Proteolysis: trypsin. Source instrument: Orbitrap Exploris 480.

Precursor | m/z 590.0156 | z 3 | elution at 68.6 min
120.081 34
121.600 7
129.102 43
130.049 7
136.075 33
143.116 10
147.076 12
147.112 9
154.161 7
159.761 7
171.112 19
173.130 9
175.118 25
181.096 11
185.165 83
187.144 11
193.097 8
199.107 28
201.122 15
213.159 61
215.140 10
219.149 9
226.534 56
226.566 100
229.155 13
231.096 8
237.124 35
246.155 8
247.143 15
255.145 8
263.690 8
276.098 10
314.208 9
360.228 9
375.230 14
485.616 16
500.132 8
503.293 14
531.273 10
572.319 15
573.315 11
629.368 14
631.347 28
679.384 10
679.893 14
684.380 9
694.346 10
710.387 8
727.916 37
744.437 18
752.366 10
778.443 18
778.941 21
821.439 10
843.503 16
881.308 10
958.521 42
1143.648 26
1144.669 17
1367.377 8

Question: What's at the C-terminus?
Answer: The residue is arginine (R).

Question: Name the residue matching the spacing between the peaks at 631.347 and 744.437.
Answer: The gap is 113.090, which matches leucine or isoleucine (L/I), residue mass 113.084.

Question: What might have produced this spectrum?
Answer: LVTPTLGKDVLQQSLR (99%)

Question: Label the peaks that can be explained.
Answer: a_2 = 185.165, b_2 = 213.159, y_8 = 958.521, y_13^2+ = 727.916, y_5 = 631.347, y_10 = 1143.648, y_1 = 175.118, y_14^2+ M+1 = 778.941, y_14^2+ = 778.443, y_6 = 744.437, y_13^3+ = 485.616, y_7 = 843.503, y_10^2+ = 572.319, y_3 = 375.230, y_4 = 503.293, y_12^2+ = 679.384, b_3 = 314.208